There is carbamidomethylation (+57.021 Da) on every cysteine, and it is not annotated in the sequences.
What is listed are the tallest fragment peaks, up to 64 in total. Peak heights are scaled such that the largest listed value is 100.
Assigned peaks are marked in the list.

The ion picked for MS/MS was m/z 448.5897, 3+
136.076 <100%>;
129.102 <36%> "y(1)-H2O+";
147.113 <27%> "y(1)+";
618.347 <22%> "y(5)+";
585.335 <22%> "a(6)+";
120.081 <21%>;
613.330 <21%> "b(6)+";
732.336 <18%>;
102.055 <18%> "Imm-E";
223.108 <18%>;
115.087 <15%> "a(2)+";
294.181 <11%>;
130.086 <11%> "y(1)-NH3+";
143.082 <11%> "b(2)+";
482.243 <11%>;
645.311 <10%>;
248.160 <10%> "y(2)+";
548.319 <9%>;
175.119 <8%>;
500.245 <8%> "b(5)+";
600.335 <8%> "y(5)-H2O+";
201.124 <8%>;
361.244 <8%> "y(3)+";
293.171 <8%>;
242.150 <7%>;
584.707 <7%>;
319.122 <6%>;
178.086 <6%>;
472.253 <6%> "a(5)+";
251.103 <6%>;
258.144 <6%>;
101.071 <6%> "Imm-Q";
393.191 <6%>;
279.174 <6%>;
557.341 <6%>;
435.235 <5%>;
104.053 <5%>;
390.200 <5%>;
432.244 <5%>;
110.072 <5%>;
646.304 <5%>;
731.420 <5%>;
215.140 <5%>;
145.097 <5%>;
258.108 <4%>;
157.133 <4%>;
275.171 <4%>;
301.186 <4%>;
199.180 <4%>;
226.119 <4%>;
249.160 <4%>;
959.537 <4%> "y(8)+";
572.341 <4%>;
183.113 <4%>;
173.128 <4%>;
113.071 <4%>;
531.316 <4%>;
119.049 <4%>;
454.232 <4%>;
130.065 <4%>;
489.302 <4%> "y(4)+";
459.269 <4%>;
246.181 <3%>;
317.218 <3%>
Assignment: AANKDLIEQLTK
Probability: 99%
Monoisotopic mass: 1342.7456 Da
Error: +1.2 ppm
Matched intensity: 37%
Source protein: Coiled-coil protein (GL50803_009515, A8BNH0)
Position in protein: 661-672
Protein's organism: Giardia intestinalis
Residues whose order the peaks leave open: N3-K4

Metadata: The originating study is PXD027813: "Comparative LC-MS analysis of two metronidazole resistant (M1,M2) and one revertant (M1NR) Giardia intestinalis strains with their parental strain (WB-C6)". The sample originates from Giardia lamblia ATCC 50803. The sample: material: trophozoite cells; medium: TYI-S-33; strain: WB-C6; genotype: parental, metronidazole sensitive. Digestion was done with trypsin. How were the spectra acquired? On Q Exactive Plus, using HCD.